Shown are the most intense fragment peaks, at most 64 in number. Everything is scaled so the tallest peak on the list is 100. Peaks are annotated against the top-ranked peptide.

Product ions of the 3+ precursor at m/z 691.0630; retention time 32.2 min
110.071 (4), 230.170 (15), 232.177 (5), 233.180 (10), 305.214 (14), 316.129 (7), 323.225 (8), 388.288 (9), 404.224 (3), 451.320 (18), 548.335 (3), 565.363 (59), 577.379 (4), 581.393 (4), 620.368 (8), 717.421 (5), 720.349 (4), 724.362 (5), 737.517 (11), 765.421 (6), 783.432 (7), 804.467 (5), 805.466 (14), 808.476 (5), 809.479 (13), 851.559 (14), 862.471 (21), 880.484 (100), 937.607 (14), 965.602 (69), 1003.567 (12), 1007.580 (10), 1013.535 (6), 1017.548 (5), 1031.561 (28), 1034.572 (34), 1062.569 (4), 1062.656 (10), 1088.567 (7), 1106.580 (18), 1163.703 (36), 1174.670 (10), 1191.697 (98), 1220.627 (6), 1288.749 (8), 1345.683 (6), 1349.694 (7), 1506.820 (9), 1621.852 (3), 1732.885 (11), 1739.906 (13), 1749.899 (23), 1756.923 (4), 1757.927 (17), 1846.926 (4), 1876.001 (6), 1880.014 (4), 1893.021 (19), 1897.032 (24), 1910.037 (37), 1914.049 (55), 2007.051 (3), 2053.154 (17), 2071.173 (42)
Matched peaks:
- y1+, 451.320
- y2+, 565.363
- y3+, 783.432
- y4+, 880.484
- y6+, 1106.580
- y7+, 1220.627
- b1+, 737.517
- b2+, 851.559
- b3+, 965.602
- b4+, 1062.656
- b5+, 1191.697
- b6+, 1288.749
- b7+, 1506.820
- y2-NH3+, 548.335
- y3-H2O+, 765.421
- y4-H2O+, 862.471
- y6-H2O+, 1088.567
- b5-NH3+, 1174.670
- a3+, 937.607
- a5+, 1163.703
- precursor+, 2071.173
- internal PW[Dioxidation], 316.129
- whole tag, 305.214
Matches:
  [TMTpro]-K[TMTpro]NNPEPW[Dioxidation]NK[TMTpro], fairly high, 90%
Modifications: a TMTpro tag on the N-terminus, a TMTpro tag on K1, dioxidation on W7 and a TMTpro tag on K9
Intensity explained: 55%
Cleavages seen: 8 of 8
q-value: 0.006
Measured neutral mass: 2070.167 Da
Stretches of unproven order: none

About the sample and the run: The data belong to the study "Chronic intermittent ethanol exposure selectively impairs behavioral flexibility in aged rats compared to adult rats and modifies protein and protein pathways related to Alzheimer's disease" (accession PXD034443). Organism: Rattus norvegicus. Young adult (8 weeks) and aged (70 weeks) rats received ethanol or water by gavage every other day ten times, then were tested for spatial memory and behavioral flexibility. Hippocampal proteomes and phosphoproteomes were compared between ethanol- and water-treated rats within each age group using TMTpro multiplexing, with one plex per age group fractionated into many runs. The digesting enzyme was trypsin. The peptides were measured on Q Exactive HF.